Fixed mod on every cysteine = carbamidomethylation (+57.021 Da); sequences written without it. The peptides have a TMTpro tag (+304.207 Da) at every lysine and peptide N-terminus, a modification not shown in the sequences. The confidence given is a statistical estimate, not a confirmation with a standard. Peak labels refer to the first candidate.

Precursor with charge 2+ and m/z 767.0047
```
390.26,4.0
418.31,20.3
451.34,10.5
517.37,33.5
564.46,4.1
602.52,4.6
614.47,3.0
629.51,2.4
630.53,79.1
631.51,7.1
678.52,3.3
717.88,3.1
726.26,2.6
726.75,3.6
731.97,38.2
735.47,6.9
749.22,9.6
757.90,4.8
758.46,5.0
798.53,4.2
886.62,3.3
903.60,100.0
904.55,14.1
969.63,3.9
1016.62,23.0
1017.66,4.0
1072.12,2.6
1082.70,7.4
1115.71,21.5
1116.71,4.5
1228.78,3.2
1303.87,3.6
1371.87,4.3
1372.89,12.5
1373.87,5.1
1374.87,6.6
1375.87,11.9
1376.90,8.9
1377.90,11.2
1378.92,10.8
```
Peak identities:
y1+	451.34
y2+	564.46
y3+	678.52
y4+	735.47
y6+	903.60
y7+	1016.62
y8+	1115.71
b1+	418.31
b2+	517.37
b3+	630.53
b5+	798.53
b7+	969.63
b8+	1082.70
y6-NH3+	886.62
a1+	390.26
a3+	602.52
b3+ iso1	631.51
y6+ iso1	904.55
y7+ iso1	1017.66
y8+ iso1	1116.71
First choice: LVIPAGNLK
Probability: 99%
Modifications: only the fixed ones; Chemical formula: C59[13C]14H127N13[15N]4O17; Cleavages seen: 7 of 8; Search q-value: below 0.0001; Taxon: Streptomyces formicae

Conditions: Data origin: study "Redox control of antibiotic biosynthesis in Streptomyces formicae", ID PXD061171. Taxonomy: Streptomyces formicae. Conditions of this sample: material: whole-cell biomass; medium: SFM agar; time: 5 days growth. enzyme=trypsin. Tandem mass spectra were obtained on Orbitrap Eclipse by means of CID fragmentation. Fragment m/z values are accurate only to about 0.5.